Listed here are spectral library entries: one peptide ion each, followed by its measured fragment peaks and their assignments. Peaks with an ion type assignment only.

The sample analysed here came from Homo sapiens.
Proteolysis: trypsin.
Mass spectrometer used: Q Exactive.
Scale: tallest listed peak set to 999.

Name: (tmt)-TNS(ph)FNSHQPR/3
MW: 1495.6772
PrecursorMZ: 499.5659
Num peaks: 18
110.071 999 Imm-H
112.087 276 Imm-R-NH3
120.081 333 Imm-F
158.092 149 y1-NH3
175.119 842 y1
225.098 115 internal-SH
230.170 611 intact tag
255.145 124 y2-NH3
266.125 96 internal-HQ
269.148 91 y4++
272.171 565 y2
331.217 195 b1
400.228 181 y3
445.260 410 b2
514.282 184 b3-H3PO4
537.290 135 y4
661.353 108 b4-H3PO4
738.364 101 y6
ID confidence: very likely
Also possible: (tmt)-TNSFNS(ph)HQPR - long shot